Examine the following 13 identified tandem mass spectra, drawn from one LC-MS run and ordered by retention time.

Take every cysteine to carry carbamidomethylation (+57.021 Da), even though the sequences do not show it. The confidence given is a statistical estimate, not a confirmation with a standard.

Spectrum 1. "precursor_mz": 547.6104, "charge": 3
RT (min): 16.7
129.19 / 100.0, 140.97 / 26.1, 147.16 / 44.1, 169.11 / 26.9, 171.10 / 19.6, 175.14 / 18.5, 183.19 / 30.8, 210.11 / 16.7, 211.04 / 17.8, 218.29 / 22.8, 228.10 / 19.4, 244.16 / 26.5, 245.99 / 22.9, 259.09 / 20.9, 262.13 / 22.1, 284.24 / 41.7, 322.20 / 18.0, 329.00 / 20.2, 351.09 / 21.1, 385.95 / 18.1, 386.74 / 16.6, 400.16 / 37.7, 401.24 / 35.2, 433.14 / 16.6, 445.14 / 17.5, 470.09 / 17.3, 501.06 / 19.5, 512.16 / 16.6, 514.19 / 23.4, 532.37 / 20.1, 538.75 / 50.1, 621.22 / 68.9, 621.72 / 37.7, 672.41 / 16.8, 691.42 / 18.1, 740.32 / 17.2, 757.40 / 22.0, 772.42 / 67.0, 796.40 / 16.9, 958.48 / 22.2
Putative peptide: KVATPADGEEENRPK, secure
PTMs: none | Precursor mass error: -4.4 ppm | Order not fixed by the main ion series: K1-V2, A3-D7, N12-R13
Ion assignments:
129.19,y1-H2O+
147.16,y1+
210.11,b2-H2O+
211.04,b2-NH3+
228.10,b2+
244.16,y2+
322.20,y5++
400.16,y3+ or b4+
514.19,y4+
621.22,y11++ or b12++
740.32,b8+
772.42,y6+
958.48,y8+

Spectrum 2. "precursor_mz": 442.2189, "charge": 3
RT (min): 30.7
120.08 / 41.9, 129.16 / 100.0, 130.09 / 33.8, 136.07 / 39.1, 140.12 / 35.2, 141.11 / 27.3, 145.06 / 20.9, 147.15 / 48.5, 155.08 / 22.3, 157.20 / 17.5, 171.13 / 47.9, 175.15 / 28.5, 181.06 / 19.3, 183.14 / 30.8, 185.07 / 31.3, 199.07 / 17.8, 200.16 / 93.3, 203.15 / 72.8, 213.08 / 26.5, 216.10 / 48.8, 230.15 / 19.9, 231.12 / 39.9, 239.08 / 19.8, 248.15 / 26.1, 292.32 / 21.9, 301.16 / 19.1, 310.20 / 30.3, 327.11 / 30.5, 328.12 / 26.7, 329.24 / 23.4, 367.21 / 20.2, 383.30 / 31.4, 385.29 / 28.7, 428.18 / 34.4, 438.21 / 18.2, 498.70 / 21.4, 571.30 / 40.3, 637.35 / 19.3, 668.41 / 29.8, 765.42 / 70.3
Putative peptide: NITPDNVADHTK, probable
PTMs: none | Precursor mass error: -5.3 ppm | Order not fixed by the main ion series: N1-T3, P4-V7, A8-D9
Ion assignments:
129.16,y1-H2O+
147.15,y1+
200.16,a2+
230.15,y2-H2O+
248.15,y2+
301.16,a3+
367.21,y3-H2O+
385.29,y3+
498.70,y9++
571.30,y5+
637.35,b6-H2O+

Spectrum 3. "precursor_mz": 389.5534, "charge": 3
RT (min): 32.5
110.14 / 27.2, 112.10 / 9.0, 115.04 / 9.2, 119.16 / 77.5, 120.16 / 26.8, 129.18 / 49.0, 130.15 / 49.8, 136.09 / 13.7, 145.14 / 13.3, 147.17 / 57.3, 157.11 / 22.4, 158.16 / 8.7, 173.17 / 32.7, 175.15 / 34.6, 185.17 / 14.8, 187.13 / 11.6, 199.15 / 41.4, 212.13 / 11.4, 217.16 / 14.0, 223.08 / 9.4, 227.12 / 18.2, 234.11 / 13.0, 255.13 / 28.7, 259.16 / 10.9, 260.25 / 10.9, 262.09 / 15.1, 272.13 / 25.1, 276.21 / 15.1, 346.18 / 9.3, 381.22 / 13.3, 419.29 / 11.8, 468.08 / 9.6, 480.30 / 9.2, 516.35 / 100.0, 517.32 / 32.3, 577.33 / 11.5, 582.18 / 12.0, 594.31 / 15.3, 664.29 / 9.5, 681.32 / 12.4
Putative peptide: LISNHENVLK, probable
PTMs: none | Precursor mass error: -6.1 ppm | Order not fixed by the main ion series: S3-L9
Ion assignments:
110.14,imm H
129.18,y1-H2O+
147.17,y1+
199.15,a2+
227.12,b2+

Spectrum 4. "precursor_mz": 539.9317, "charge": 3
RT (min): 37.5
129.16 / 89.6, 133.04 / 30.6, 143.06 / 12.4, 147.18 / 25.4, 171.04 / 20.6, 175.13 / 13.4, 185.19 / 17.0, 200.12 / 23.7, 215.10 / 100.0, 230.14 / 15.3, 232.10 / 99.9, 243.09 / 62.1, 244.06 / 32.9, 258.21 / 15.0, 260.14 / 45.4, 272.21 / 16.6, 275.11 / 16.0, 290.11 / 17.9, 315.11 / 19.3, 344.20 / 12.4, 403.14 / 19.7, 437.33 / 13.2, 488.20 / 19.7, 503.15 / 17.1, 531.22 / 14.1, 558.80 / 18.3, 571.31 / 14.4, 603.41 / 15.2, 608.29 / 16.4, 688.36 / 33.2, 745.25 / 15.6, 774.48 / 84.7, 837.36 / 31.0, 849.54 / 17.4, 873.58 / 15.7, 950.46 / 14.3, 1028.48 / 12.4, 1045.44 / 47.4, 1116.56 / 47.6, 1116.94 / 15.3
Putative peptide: LECVAGDVGNDAAAKK, secure
PTMs: only the fixed ones | Precursor mass error: -5.9 ppm | Order not fixed by the main ion series: L1-E2, G6-D7, G9-N10
Ion assignments:
129.16,y1-H2O+
147.18,y1+
215.10,a2+
243.09,b2+
258.21,y2-NH3+
275.11,y2+
403.14,b3+
437.33,y9++
488.20,y5+
558.80,y12++
603.41,y6+
608.29,y13++
688.36,y14++
745.25,b7+
774.48,y8+
873.58,y9+
1028.48,y11-NH3+
1045.44,y11+
1116.56,y12+

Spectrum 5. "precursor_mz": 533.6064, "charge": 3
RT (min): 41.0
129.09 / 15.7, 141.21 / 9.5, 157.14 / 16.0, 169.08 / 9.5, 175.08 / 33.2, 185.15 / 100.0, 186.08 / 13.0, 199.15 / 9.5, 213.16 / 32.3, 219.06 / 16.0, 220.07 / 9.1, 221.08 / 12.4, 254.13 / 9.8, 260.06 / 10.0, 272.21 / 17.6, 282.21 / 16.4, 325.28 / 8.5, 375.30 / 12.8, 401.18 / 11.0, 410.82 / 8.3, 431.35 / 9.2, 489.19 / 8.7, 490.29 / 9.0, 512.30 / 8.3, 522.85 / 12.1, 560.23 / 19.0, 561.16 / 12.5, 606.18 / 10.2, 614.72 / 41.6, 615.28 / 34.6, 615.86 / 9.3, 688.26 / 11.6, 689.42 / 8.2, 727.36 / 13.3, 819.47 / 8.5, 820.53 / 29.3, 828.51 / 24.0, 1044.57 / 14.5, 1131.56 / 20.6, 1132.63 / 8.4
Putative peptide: VLSAPSTDTSQHSLR, secure
PTMs: none | Precursor mass error: -5.4 ppm | Order not fixed by the main ion series: V1-L2, S3-A4, T7-D8, S10-Q11, S13-L14
Ion assignments:
157.14,y1-H2O+
175.08,y1+
185.15,a2+
213.16,b2+
272.21,a3+
282.21,b3-H2O+
375.30,y3+
512.30,y4+
522.85,y9++
614.72,y11++
727.36,y6+
828.51,y7+
1044.57,y9+
1131.56,y10+
1132.63,y10+ iso1

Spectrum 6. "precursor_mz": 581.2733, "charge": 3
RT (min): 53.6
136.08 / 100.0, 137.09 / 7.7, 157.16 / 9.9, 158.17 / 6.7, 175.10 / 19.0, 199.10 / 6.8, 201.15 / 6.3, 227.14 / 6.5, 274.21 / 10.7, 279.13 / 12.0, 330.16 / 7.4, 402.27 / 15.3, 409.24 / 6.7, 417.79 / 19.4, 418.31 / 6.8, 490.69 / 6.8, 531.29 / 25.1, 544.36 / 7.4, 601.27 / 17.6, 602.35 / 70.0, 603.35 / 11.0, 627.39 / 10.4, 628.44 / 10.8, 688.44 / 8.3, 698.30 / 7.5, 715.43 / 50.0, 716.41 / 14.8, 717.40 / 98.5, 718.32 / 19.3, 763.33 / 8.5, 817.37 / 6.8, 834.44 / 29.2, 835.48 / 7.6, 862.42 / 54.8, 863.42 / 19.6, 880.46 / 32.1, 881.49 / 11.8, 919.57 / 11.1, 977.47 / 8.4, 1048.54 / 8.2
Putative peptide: VTREDNFYDAEQVR, secure
PTMs: none | Precursor mass error: -5.0 ppm | Order not fixed by the main ion series: V1-T2, R3-D5
Ion assignments:
136.08,imm Y
157.16,y1-H2O+
175.10,y1+
201.15,b2+
274.21,y2+
402.27,y3+
531.29,y4+
601.27,b5+
602.35,y5+
603.35,y5+ iso1
698.30,b6-NH3+
715.43,b6+
716.41,b6+ iso1
717.40,y6+
718.32,y6+ iso1
834.44,a7+
862.42,b7+
863.42,b7+ iso1
880.46,y7+
881.49,y7+ iso1

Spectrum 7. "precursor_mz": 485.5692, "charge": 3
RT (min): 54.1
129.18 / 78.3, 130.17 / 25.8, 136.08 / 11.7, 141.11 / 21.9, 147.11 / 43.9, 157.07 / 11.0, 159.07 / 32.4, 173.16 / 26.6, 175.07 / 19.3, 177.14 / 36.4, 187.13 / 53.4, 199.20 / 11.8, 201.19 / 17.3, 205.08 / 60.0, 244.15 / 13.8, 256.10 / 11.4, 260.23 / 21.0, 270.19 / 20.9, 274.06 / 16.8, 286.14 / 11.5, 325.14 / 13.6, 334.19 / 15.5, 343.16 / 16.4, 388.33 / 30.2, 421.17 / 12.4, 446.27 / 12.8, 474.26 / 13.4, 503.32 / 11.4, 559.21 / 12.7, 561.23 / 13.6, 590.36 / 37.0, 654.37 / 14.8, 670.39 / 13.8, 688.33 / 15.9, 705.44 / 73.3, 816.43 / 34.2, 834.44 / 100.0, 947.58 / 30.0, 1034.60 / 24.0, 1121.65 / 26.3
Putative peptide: FGESSLEDSDKLK, secure
PTMs: none | Precursor mass error: -5.4 ppm | Order not fixed by the main ion series: none
Ion assignments:
129.18,y1-H2O+
147.11,y1+
177.14,a2+
187.13,b2-H2O+
205.08,b2+
260.23,y2+
334.19,b3+
388.33,y3+
421.17,b4+
474.26,y8++
503.32,y4+
561.23,y10++
590.36,y5+
654.37,y12++
705.44,y6+
834.44,y7+
947.58,y8+
1034.60,y9+
1121.65,y10+

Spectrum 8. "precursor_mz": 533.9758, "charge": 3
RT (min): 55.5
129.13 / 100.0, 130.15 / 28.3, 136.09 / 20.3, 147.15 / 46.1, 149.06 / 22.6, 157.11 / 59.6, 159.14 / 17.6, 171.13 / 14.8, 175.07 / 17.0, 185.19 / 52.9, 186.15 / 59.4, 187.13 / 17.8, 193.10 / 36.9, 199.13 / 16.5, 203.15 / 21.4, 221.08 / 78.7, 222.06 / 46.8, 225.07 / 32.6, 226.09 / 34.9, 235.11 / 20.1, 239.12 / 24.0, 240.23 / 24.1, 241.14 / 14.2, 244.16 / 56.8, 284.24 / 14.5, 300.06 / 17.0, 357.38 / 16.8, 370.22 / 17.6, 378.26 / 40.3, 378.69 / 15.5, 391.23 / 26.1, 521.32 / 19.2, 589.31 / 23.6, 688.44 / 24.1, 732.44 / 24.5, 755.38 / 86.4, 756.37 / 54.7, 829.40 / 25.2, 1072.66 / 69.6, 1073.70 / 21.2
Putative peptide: IAASGKPGPVHLDLPK, probable
PTMs: none | Precursor mass error: -5.5 ppm | Order not fixed by the main ion series: I1-A2, A3-K6, P7-D13
Ion assignments:
129.13,y1-H2O+
147.15,y1+
157.11,a2+
185.19,b2+
226.09,y2-H2O+
244.16,y2+
357.38,y3+
1072.66,y10+
1073.70,y10+ iso1

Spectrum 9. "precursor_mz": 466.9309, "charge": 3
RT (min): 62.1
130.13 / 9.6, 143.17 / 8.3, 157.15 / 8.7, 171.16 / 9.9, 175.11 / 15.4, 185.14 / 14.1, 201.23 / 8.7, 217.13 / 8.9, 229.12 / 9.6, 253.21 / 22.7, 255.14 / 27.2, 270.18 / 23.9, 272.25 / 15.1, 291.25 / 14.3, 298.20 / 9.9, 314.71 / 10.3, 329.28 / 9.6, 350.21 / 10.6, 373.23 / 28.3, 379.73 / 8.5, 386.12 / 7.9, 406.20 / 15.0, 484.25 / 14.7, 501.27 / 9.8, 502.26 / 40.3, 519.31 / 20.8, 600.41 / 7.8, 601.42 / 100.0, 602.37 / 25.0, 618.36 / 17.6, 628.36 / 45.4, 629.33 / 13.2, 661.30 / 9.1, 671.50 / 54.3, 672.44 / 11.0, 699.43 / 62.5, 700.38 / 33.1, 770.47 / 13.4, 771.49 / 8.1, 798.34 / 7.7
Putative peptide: LRPFNAVVETPR, secure
PTMs: none | Precursor mass error: -5.0 ppm | Order not fixed by the main ion series: L1-R2, P3-N5
Ion assignments:
157.15,y1-H2O+
175.11,y1+
253.21,b2-NH3+
255.14,y2-NH3+
270.18,b2+
272.25,y2+
314.71,b5++
350.21,b6++ or b3-NH3+
373.23,y3+
386.12,y7++
484.25,y4-H2O+
502.26,y4+
600.41,a5+
601.42,y5+
602.37,y5+ iso1
628.36,b5+
629.33,b5+ iso1
699.43,b6+
798.34,b7+

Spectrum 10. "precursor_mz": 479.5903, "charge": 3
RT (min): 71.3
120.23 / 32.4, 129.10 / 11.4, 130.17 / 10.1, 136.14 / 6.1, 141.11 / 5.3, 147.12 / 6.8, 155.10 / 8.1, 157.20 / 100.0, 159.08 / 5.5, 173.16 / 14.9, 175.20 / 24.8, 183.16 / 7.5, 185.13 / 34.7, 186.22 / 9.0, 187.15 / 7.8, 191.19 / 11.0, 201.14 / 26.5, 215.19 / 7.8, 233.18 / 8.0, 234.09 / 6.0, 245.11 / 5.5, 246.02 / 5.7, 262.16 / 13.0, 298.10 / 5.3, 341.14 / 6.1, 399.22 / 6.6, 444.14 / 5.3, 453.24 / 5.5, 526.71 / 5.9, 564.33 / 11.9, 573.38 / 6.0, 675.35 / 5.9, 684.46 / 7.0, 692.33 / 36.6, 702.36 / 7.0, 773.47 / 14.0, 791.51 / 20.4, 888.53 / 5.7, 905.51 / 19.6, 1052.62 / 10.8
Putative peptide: AIEAFNVQNFKR, secure
PTMs: none | Precursor mass error: -5.6 ppm | Order not fixed by the main ion series: A1-I2, E3-A4, N9-K11
Ion assignments:
120.23,imm F
157.20,a2+ or y1-H2O+
175.20,y1+
185.13,b2+
453.24,y7++
526.71,y8++
564.33,y4+
675.35,y5-NH3+
692.33,y5+
791.51,y6+
888.53,y7-NH3+
905.51,y7+
1052.62,y8+

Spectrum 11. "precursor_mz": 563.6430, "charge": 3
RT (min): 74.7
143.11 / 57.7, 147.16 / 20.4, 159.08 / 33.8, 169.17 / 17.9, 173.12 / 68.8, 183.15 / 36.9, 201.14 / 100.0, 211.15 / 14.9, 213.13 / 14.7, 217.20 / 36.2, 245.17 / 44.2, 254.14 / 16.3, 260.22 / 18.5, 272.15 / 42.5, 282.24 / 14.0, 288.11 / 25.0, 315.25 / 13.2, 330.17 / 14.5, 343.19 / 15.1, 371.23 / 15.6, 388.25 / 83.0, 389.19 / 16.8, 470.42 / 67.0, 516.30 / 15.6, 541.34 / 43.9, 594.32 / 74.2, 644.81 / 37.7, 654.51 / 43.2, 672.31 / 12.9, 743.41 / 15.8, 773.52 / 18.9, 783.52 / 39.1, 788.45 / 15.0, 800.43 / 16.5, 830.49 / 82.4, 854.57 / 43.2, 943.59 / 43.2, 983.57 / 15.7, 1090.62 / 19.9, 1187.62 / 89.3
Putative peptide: ISAETPFISNLKPSGK, secure
PTMs: none | Precursor mass error: -4.3 ppm | Order not fixed by the main ion series: N10-L11, P13-G15
Ion assignments:
147.16,y1+
173.12,a2+
183.15,b2-H2O+
201.14,b2+
254.14,b3-H2O+
272.15,b3+
315.25,y6++ or y9+++
371.23,y4-NH3+
388.25,y4+
389.19,y4+ iso1
516.30,y5+
594.32,y11++
644.81,y12++
743.41,y7+
788.45,y15++
830.49,y8+
943.59,y9+
1090.62,y10+
1187.62,y11+

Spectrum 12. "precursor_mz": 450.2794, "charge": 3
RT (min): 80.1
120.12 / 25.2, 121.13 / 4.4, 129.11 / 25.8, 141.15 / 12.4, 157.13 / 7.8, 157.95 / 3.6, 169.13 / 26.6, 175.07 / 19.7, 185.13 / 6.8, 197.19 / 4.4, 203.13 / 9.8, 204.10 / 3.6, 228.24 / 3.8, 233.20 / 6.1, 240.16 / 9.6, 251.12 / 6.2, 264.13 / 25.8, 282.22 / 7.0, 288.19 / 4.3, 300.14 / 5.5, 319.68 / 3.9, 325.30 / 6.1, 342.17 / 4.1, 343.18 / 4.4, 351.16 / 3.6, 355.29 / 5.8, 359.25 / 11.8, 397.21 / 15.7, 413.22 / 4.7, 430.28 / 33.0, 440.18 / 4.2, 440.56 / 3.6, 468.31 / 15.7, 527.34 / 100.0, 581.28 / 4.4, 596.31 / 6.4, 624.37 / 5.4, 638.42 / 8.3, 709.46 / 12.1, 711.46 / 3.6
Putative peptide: LKPAIDALPAALR, secure
PTMs: none | Precursor mass error: -5.5 ppm | Order not fixed by the main ion series: L1-D6
Ion assignments:
157.13,y1-H2O+
175.07,y1+
264.13,y5++
288.19,y2+
319.68,b6++
355.29,b7++
359.25,y3+
430.28,y4+
527.34,y5+
638.42,b6+
709.46,b7+
711.46,y7+

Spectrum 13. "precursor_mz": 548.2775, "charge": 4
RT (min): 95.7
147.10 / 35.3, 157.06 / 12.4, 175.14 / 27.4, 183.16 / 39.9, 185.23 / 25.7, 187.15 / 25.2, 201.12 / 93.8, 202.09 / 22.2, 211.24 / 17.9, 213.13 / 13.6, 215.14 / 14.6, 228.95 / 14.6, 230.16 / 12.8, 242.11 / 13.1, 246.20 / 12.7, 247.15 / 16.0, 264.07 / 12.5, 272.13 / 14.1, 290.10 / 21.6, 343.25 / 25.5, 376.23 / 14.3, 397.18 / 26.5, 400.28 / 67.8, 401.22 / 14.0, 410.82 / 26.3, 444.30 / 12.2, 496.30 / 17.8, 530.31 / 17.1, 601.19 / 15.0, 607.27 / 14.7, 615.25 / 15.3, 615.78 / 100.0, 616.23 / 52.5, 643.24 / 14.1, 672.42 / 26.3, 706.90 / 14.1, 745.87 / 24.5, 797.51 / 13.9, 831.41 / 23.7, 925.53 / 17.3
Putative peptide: FGPIADVFLPMDRDTDKPR, secure
PTMs: none | Precursor mass error: -5.9 ppm | Order not fixed by the main ion series: F1-D6, F8-L9, P10-D12, R13-D14, T15-D16
Ion assignments:
157.06,y1-H2O+
175.14,y1+
187.15,b2-H2O+
201.12,y3++
272.13,y2+
397.18,b4-H2O+
400.28,y3+
401.22,y3+ iso1
444.30,y7++
601.19,b6+
615.78,y10++
616.23,y5+
643.24,b12-H2O++
672.42,y11++ or a7+
745.87,y12++

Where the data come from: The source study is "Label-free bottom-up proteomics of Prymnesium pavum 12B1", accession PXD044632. The biological source of the sample is Prymnesium parvum. Experimental condition: strain: 12B1; material: lyophilized cell pellet; extract: tryptic peptides (urea/SDS lysate). Digestion of the proteins employed trypsin. For these measurements the instrument was Orbitrap Fusion and fragmentation was done by HCD. Fragment m/z values are accurate only to about 0.5.